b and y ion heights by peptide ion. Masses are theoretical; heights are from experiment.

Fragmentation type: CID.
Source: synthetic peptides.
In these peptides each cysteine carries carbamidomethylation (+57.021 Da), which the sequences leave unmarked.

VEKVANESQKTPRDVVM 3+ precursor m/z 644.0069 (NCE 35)
229.118; 4 = b2
249.127; 2 = y2
357.213; 4 = b3
385.706; 2 = b7++
456.282; 12 = b4
473.263; 3 = y8++
493.251; 2 = b9++
527.319; 3 = b5
557.299; 3 = b10++
580.808; 7 = y10++
607.822; 6 = b11++
619.323; 1 = y5
702.351; 9 = y12++
716.376; 21 = y6
734.399; 2 = b13++
737.870; 28 = y13++
770.404; 5 = b7
787.404; 42 = y14++
791.913; 9 = b14++
817.424; 14 = y7
841.447; 23 = b15++
851.451; 82 = y15++
857.436; 1 = b8
890.981; 100 = b16++
915.973; 9 = y16++
945.519; 5 = y8
985.495; 3 = b9
1113.590; 1 = b10

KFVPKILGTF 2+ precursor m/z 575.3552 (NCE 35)
166.086; 2 = y1
267.134; 4 = y2
276.171; 8 = b2
324.155; 2 = y3
339.713; 4 = y6++
357.239; 25 = b6++
375.239; 39 = b3
388.239; 2 = y7++
437.239; 3 = y4
442.292; 2 = b8++
472.292; 2 = b4
492.816; 13 = b9++
550.324; 3 = y5
600.387; 3 = b5
678.419; 3 = y6
713.471; 8 = b6
775.471; 100 = y7
826.555; 10 = b7
874.540; 40 = y8
883.576; 5 = b8
984.624; 7 = b9
1021.608; 58 = y9

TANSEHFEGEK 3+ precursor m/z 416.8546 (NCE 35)
173.092; 8 = b2
374.167; 1 = b4
481.714; 6 = y8++
538.736; 100 = y9++
551.725; 1 = b10++
574.254; 8 = y10++
609.288; 1 = y5

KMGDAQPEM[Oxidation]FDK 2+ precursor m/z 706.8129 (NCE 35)
409.208; 9 = y3
432.191; 35 = b4
503.228; 13 = b5
556.244; 17 = y4
631.287; 57 = b6
642.765; 17 = y11++
685.286; 4 = y5
782.339; 100 = y6
857.382; 22 = b8
910.398; 4 = y7
981.435; 52 = y8
1004.418; 9 = b9
1151.486; 9 = b10
1153.483; 39 = y10
1266.513; 26 = b11
1284.524; 39 = y11

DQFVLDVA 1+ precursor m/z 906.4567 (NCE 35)
391.161; 2 = b3
490.230; 5 = b4
603.314; 6 = b5
663.371; 1 = y6
718.341; 11 = b6
817.409; 100 = b7

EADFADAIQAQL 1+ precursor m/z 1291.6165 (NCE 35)
459.256; 7 = y4
534.219; 3 = b5
572.340; 6 = y5
643.377; 4 = y6
649.246; 4 = b6
720.284; 17 = b7
758.404; 4 = y7
829.441; 4 = y8
833.368; 68 = b8
961.426; 42 = b9
976.510; 5 = y9
1032.463; 100 = b10
1091.537; 4 = y10
1160.522; 96 = b11
1162.574; 2 = y11

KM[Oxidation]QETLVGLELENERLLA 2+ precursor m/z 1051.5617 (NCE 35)
472.324; 8 = y4
533.239; 2 = b4
601.367; 5 = y5
634.286; 2 = b5
715.410; 16 = y6
747.371; 7 = b6
844.452; 12 = y7
846.439; 22 = b7
849.967; 2 = y15++
893.954; 6 = b15++
903.460; 3 = b8
913.997; 2 = y16++
950.496; 12 = b16++
957.536; 26 = y8
987.514; 6 = y17++
1007.038; 45 = b17++
1016.544; 12 = b9
1086.579; 25 = y9
1145.587; 7 = b10
1199.663; 11 = y10
1256.684; 100 = y11
1258.671; 9 = b11
1355.753; 34 = y12
1387.714; 6 = b12
1468.837; 12 = y13
1501.757; 1 = b13
1569.885; 14 = y14
1630.799; 4 = b14
1698.927; 5 = y15
1826.986; 5 = y16

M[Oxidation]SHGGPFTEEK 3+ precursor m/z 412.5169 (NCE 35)
147.113; 2 = y1
235.075; 2 = b2
243.592; 5 = b5++
253.626; 14 = y4++
276.155; 26 = y2
292.118; 9 = b6++
365.652; 37 = b7++
372.134; 2 = b3
375.687; 100 = y6++
404.198; 14 = y7++
405.198; 14 = y3
480.698; 14 = b9++
486.177; 19 = b5
501.238; 5 = y9++
506.246; 77 = y4
545.219; 21 = b10++
583.229; 5 = b6
653.314; 19 = y5
730.298; 12 = b7
750.367; 2 = y6

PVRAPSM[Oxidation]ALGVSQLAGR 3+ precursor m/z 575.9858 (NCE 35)
175.119; 3 = y1
197.128; 1 = b2
232.140; 23 = y2
261.163; 1 = b5++
272.664; 46 = y5++
303.178; 25 = y3
304.679; 4 = b6++
316.180; 6 = y6++
353.230; 4 = b3
365.714; 4 = y7++
378.197; 9 = b7++
394.225; 4 = y8++
413.716; 63 = b8++
416.262; 26 = y4
424.267; 2 = b4
450.767; 14 = y9++
470.258; 100 = b9++
486.285; 3 = y10++
498.768; 78 = b10++
521.319; 1 = b5
544.320; 25 = y5
548.303; 98 = b11++
591.819; 15 = b12++
608.352; 2 = b6
631.352; 69 = y6
655.848; 27 = b13++
712.390; 48 = b14++
730.421; 24 = y7
747.909; 84 = b15++
755.387; 6 = b7
765.414; 6 = y15++
776.419; 7 = b16++
787.442; 94 = y8
814.949; 5 = y16++
826.424; 17 = b8
900.526; 5 = y9
939.508; 8 = b9
971.563; 3 = y10
996.530; 10 = b10
1095.598; 3 = b11